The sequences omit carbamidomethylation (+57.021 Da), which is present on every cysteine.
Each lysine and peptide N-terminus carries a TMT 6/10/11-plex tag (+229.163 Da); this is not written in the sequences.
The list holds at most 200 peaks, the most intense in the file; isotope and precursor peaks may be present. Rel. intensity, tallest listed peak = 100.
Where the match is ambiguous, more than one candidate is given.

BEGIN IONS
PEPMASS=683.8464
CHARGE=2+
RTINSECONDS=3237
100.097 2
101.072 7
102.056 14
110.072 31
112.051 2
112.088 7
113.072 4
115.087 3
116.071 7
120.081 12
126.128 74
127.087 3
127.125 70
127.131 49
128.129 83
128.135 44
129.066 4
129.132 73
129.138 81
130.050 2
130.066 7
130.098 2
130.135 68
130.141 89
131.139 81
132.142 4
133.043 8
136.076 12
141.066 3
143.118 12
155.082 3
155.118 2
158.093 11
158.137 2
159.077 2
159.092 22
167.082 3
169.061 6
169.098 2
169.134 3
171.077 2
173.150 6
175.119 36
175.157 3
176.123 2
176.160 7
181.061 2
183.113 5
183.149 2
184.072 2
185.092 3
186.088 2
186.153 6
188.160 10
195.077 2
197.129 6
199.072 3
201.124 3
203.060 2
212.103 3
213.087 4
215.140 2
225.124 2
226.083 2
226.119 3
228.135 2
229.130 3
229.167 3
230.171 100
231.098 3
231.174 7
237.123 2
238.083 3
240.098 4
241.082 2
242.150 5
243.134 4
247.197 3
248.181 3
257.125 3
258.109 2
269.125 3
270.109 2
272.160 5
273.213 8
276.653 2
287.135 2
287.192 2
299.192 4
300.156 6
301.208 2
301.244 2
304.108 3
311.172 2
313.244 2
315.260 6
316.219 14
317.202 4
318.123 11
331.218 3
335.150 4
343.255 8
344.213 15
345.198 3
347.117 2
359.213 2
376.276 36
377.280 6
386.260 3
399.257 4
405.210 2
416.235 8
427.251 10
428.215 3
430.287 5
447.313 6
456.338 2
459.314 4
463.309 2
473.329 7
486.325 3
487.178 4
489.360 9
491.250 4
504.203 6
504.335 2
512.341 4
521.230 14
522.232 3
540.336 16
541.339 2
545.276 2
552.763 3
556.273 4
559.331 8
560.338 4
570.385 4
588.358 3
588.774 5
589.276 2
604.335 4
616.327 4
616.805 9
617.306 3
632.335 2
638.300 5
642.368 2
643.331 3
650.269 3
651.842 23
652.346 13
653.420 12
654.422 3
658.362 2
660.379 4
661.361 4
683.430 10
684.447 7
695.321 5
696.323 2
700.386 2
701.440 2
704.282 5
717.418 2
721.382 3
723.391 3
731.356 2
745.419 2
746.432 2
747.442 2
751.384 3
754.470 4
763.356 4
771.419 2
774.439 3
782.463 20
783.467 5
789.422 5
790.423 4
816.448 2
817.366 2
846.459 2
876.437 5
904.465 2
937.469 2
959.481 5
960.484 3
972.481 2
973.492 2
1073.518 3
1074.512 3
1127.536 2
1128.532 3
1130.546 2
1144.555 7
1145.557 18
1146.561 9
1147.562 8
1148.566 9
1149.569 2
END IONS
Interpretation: NM(+15.99)LLEWCR - high
Molecular formula: C56[13C]4H96N15[15N]O16S2
From protein: Smoothelin-like protein 1 (Smtnl1, Q99LM3)
Residues: 347-354
Taxon: Mus musculus
Measured neutral mass: 1365.678 Da
Identified fragments: 175.12 -> y1; 335.15 -> y2; 521.23 -> y3; 650.27 -> y4; 763.36 -> y5; 876.44 -> y6; 344.21 -> b1; 491.25 -> b2; 604.34 -> b3; 717.42 -> b4; 846.46 -> b5; 158.09 -> y1-17; 318.12 -> y2-17; 504.20 -> y3-17; 959.48 -> y7-64; 427.25 -> b2-64; 540.34 -> b3-64; 653.42 -> b4-64; 700.39 -> b4-17; 782.46 -> b5-64; 316.22 -> a1; 651.84 -> prec-64(2+); 102.06 -> imm. E; 112.09 -> imm. R-17; 133.04 -> imm. C(cam); 159.09 -> imm. W; 230.17 -> cleaved tag; 126.13 -> reporter ion; 127.13 -> reporter ion; 127.13 -> reporter ion; 128.13 -> reporter ion; 128.14 -> reporter ion; 129.13 -> reporter ion; 129.14 -> reporter ion; 130.14 -> reporter ion; 130.14 -> reporter ion; 131.14 -> reporter ion; 132.14 -> reporter ion+i; 176.12 -> y1+i; 231.17 -> cleaved tag+i; 522.23 -> y3+i; 541.34 -> b3-64+i; 652.35 -> prec-64(2+)+i; 654.42 -> b4-64+i; 783.47 -> b5-64+i; 960.48 -> y7-64+i

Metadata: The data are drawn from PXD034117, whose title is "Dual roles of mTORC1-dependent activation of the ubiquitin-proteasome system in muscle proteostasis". This one is from Mus musculus. Protease: trypsin. MS used: Q Exactive HF.